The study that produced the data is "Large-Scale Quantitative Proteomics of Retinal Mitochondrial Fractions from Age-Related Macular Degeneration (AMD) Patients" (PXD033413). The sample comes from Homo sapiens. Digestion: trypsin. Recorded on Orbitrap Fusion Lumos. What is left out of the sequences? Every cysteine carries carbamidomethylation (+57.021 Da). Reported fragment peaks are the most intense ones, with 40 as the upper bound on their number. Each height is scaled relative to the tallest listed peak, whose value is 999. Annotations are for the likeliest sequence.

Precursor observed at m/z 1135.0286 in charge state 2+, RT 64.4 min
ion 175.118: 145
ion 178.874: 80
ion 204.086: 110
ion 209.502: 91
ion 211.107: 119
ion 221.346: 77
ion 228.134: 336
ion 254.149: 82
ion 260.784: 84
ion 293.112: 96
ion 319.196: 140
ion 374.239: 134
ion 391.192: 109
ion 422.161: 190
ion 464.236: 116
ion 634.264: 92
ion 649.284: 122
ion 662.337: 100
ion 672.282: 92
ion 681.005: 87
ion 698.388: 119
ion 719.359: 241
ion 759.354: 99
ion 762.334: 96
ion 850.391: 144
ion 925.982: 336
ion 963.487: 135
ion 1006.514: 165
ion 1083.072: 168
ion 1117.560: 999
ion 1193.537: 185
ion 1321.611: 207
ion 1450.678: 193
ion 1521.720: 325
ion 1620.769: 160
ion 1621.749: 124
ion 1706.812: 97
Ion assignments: y3 = 319.196, y6 = 662.337, y7 = 719.359, y8 = 850.391, y9 = 963.487, y11 = 1193.537, y12 = 1321.611, y13 = 1450.678, y14 = 1521.720, y15 = 1620.769, b2 = 228.134, b3 = 391.192, b5 = 649.284, b15 = 1706.812, b2-17 = 211.107, int. YE = 293.112
Peptide matches:
1. VQYEEVAEKDDLMGVEDTAK [99%]
PTMs: none | Formula: C96H153N23O38S | Matched intensity: 44% | Bonds covered: 13 of 19 | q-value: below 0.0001 | Species: Homo sapiens | Measured neutral mass: 2268.043 Da